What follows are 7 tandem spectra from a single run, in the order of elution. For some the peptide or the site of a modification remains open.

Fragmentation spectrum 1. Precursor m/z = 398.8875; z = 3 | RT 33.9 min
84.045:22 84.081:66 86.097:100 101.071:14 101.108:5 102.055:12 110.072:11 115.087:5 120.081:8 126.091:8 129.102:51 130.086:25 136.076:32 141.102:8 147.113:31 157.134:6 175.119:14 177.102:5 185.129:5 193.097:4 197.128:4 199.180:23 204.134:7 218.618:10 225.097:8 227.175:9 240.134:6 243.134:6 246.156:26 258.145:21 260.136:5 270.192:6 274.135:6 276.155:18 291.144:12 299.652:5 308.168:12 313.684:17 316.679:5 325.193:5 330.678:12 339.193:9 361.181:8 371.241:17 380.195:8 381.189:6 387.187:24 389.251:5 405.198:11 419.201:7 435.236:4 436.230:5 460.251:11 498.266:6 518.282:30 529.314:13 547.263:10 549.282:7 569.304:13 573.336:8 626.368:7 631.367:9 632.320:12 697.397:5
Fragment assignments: 147.11 = y1 +K; 276.16 = y2 +E; 405.20 = y3 +E; 518.28 = y4 +L; 631.37 = y5 +L; 308.17 = b2 +[Acetyl]-KH; 436.23 = b3 +Q; 218.62 = b3^2+; 339.19 = b5^2+ +QL; 460.25 = b7^2+ +LE; 129.10 = y1-18; 130.09 = y1-17; 258.15 = y2-18; 387.19 = y3-18; 435.24 = y7-18^2+; 291.14 = b2-17; 419.20 = b3-17; 547.26 = b4-17; 274.14 = b4-17^2+; 330.68 = b5-17^2+; 199.18 = int. LL-28; 227.18 = int. LL; 243.13 = int. LE; 84.05 = Imm-E-18; 84.08 = Imm-K-17; 86.10 = Imm-L/I; 101.07 = Imm-Q; 101.11 = Imm-K; 102.06 = Imm-E; 110.07 = Imm-H
Assignment: [Acetyl]-KHQQLLEEK (confidence 0.85)
Molecular formula: C52H87N15O17; Monoisotopic mass: 1193.6404 Da

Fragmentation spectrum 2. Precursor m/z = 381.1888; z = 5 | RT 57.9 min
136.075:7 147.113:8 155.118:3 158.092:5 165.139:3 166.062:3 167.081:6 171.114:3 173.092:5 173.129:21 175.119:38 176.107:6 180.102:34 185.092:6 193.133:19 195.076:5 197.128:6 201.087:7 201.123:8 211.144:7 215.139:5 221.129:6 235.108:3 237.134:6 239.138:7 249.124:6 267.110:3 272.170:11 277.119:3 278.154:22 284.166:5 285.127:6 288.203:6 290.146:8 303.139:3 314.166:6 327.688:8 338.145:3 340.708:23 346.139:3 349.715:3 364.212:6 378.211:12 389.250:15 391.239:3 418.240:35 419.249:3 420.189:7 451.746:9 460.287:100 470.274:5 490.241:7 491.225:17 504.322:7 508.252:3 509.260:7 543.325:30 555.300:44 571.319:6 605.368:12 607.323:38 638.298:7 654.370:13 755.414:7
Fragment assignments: 175.12 = y1 +R; 290.15 = y2 +D; 418.24 = y3 +K; 555.30 = y4 +H; 278.15 = y4^2+; 654.37 = y5 +V; 327.69 = y5^2+; 755.41 = y6 +T; 378.21 = y6^2+; 451.75 = y7^2+ +F; 509.26 = y8^2+ +D; 171.11 = b1 +[Acetyl]-K; 508.25 = b4 +HEA; 158.09 = y1-17; 420.19 = b3-17; 490.24 = b4-18; 491.23 = b4-17; 638.30 = b5-17; 338.15 = int. HEA
Assignment: [Acetyl]-KHEAFETDFTVHKDR (confidence 0.90)
Molecular formula: C84H124N24O27; Monoisotopic mass: 1900.9068 Da

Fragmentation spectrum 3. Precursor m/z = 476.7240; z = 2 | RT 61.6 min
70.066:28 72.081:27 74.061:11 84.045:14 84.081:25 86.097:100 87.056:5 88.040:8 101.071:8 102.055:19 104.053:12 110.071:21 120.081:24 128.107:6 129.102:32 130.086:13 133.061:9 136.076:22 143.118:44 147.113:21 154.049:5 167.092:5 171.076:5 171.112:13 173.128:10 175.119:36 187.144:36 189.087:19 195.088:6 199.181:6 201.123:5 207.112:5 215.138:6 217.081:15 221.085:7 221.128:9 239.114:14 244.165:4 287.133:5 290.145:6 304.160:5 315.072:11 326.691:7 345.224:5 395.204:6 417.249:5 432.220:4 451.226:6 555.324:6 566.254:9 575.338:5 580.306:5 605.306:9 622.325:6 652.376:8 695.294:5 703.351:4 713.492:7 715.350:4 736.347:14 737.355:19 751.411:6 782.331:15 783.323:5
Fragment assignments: 175.12 = y1 +R; 304.16 = y2 +Q[Deamidated]; 451.23 = y3 +F; 566.25 = y4 +D; 695.29 = y5 +E; 782.33 = y6 +S; 171.11 = b2 +GL; 287.13 = y2-17; 143.12 = a2; 84.05 = Imm-E-18; 86.10 = Imm-L/I; 88.04 = Imm-D; 102.06 = Imm-E; 120.08 = Imm-F
Assignment: GLSEDFQ[Deamidated]R (confidence 0.90)
Molecular formula: C40H61N11O16; Monoisotopic mass: 951.4298 Da

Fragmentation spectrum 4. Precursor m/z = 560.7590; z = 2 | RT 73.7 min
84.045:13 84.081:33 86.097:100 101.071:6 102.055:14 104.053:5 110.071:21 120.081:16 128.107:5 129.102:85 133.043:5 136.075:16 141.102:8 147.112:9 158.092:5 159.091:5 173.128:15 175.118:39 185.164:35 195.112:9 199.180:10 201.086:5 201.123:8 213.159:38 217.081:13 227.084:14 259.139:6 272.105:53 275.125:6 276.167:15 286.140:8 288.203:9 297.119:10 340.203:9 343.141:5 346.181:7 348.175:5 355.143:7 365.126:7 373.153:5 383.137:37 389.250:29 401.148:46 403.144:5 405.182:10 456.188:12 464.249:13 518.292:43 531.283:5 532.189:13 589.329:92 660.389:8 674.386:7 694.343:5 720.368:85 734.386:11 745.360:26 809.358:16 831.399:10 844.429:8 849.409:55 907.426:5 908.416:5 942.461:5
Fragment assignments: 175.12 = y1 +R; 276.17 = y2 +T; 389.25 = y3 +L; 518.29 = y4 +E; 589.33 = y5 +A; 720.37 = y6 +M; 849.41 = y7 +E; 272.11 = b2 +C[Pyro-carbamidomethyl]K; 401.15 = b3 +E; 532.19 = b4 +M; 158.09 = y1-17; 259.14 = y2-17; 831.40 = y7-18; 383.14 = b3-18; 373.15 = a3; 201.09 = int. AE; 84.05 = Imm-E-18; 84.08 = Imm-K-17; 86.10 = Imm-L/I; 102.06 = Imm-E; 104.05 = Imm-M
Assignment: C[Pyro-carbamidomethyl]KEMAELTR (confidence 0.75)

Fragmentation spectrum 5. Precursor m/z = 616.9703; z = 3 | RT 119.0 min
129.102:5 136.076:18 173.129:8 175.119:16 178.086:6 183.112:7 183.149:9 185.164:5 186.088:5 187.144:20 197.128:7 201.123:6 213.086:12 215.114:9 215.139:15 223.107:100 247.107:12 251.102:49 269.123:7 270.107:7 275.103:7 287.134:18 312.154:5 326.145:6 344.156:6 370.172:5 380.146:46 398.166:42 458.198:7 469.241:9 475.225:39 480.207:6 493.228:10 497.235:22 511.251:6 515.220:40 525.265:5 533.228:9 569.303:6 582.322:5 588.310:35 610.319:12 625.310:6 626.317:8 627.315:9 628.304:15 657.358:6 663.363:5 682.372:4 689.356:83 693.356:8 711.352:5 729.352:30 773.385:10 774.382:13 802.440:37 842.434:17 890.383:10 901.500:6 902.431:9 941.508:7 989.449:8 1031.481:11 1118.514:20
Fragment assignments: none
Assignment: unknown

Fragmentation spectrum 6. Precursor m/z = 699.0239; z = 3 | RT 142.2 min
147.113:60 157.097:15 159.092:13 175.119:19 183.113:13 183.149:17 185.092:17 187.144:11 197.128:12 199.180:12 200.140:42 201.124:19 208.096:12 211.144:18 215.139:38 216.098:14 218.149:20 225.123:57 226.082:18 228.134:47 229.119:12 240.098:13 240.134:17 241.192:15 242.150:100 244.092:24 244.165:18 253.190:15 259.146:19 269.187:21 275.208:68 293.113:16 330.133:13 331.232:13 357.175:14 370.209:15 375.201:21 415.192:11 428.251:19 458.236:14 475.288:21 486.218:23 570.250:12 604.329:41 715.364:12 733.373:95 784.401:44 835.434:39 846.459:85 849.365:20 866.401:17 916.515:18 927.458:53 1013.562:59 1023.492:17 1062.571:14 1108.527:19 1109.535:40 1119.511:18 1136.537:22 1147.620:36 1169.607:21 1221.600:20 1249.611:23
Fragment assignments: 147.11 = y1 +K; 275.21 = y2 +K; 475.29 = y4 +AE; 604.33 = y5 +E; 733.37 = y6 +E; 846.46 = y7 +L; 1147.62 = y10 +STL; 927.46 = y16^2+; 242.15 = b2 +LQ; 849.37 = b7; 1249.61 = b11; 715.36 = y6-18; 225.12 = b2-17; 187.14 = int. TL-28; 197.13 = int. TL-18; 201.12 = int. LD-28; 215.14 = int. TL; 229.12 = int. LD
Assignment: LQNELDNVSTLLEEAEKK, carrying a sodium ion in place of a proton (+21.982 Da) at an undetermined site (confidence 0.90)

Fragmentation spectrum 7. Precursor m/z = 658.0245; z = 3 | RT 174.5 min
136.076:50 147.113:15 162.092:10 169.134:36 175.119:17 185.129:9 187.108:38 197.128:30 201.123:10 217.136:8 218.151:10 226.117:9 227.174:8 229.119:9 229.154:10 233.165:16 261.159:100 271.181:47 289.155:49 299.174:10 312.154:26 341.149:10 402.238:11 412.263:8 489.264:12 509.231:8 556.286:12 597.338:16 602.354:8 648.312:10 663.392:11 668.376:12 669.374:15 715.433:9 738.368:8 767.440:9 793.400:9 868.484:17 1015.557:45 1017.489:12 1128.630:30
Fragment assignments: 147.11 = y1 +K; 218.15 = y2 +A; 597.34 = y5 +HLE; 299.17 = y5^2+; 668.38 = y6 +A; 767.44 = y7 +V; 868.48 = y8 +T; 1015.56 = y9 +F; 1128.63 = y10 +I; 289.16 = b2 +[Acetyl]-VF; 402.24 = b3 +L; 648.31 = b5 +MD; 201.12 = y2-17; 261.16 = a2; 169.13 = int. PV-28; 197.13 = int. PV; 312.15 = int. DPV
Assignment: [Acetyl]-VFLMDPVIFTVAHLEAK (confidence 0.85)
Molecular formula: C94H146N20O24S; Monoisotopic mass: 1971.0540 Da

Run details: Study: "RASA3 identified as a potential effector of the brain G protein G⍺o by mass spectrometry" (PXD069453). Biological source: Mus musculus. Conditions of this sample: material: whole brain lysate immunoprecipitate; treatment: anti-Gαo IP, GDP; dose: 100 µM nucleotide; extract: gel plug in-gel tryptic digest. Digested with trypsin. Spectra were acquired on Q Exactive Plus.